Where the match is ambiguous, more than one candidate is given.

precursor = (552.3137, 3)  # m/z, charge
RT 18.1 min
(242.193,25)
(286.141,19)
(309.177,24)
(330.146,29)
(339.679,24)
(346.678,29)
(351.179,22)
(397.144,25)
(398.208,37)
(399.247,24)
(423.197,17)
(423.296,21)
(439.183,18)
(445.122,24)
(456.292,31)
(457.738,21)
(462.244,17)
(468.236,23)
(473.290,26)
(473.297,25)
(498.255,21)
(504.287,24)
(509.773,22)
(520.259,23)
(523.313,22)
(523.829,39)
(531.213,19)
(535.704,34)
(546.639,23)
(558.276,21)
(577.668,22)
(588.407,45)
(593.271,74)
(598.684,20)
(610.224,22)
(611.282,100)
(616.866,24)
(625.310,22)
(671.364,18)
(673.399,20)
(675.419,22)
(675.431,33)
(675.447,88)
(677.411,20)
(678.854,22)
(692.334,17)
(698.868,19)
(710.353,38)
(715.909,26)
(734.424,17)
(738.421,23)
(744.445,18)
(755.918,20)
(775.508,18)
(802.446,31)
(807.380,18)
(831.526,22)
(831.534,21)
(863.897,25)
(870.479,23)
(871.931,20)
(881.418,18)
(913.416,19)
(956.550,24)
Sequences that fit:
* HAVDTSVNGVSIKSLK (strong, 90%)
Mods: none
Chemical formula: C71H123N21O24
Monoisotopic mass: 1653.9050 Da
Error: +8.6 ppm
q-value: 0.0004
Protein: Inter-alpha-trypsin inhibitor heavy chain H1 (Itih1, Q61702)
Protein positions: 39-54
Precursor neutral mass: 1653.919 Da
Residues the ladder does not order: H1-D4, T5-S6, I12-K16
What each peak is: 588.407 = y5, 675.447 = y6, 831.526 = y8, 473.290 = y9(2+), 616.866 = y12(2+), 423.197 = b4, 611.282 = b6, 710.353 = b7, 881.418 = b9, 593.271 = b6-H2O, 692.334 = b7-H2O, 346.678 = b7-H2O(2+), 546.639 = prec-NH3(3+), 286.141 = AVD internal

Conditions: The origin of the sample is Mus musculus. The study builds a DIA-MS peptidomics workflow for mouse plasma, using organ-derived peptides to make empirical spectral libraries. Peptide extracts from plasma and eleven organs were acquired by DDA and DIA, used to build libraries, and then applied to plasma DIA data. No protease step here; the peptides were measured undigested. The instrument in this experiment was timsTOF HT.